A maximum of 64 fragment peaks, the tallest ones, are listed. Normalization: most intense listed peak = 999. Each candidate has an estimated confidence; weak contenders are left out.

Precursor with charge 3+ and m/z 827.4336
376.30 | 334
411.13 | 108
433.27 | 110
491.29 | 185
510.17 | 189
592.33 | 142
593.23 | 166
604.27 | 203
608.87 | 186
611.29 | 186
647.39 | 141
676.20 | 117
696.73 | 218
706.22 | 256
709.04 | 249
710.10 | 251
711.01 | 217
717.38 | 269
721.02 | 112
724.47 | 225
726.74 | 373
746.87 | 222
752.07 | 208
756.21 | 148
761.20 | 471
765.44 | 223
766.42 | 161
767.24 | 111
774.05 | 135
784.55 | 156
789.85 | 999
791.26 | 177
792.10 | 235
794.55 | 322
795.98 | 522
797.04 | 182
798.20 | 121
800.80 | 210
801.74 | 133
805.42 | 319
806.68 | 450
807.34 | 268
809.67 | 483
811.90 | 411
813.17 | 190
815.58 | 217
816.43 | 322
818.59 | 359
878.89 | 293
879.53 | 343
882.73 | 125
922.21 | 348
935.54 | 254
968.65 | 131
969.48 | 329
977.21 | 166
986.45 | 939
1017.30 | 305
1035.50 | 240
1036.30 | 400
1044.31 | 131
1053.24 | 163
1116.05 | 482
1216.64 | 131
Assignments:
376.30,y1
491.29,y2
604.27,y3
717.38,y4
969.48,y6
1216.64,y8
608.87,y8++
709.04,y10++
765.44,y11++
878.89,y13++
935.54,y14++
1035.50,y16++
1116.05,y17++
789.85,y18+++
411.13,b3
510.17,b4
611.29,b5
724.47,b6
676.20,b12++
882.73,b15++
1053.24,b18++
593.23,b5-H2O
706.22,b6-H2O
986.45,y15++ or b17-H2O++
Possible identities:
1. [+42.0106]-AHC[+57.0215]VTLVQLSISC[+57.0215]DHLIDK[+229.1629]: confident
Modifications: acetylation on the N-terminus, carbamidomethylation on C3, carbamidomethylation on C13 and a TMT 6/10/11-plex tag on K19
Chemical formula: C104[13C]4H179N28[15N]O33S2
Calculated monoisotopic mass: 2479.2766 Da
Bonds covered: 15 of 18
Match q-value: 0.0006
Protein match: Copine-1 (CPNE1, Q99829)
Protein positions: 2-20
Neutral mass: 2479.279 Da

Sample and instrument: Sample: Homo sapiens. Sample details: material: cells; health: high grade serous ovarian cancer; extract: acetyl-lysine peptide enrichment (acetylome); multiplexed conditions: cell line pairs (platinum-sensitive and resistant), carboplatin 8 h, 24 h or vehicle, plus bridge channel. Protease for the digest: trypsin. Setup: Orbitrap Fusion, CID. MS2 resolution: low (0.5 m/z tolerance).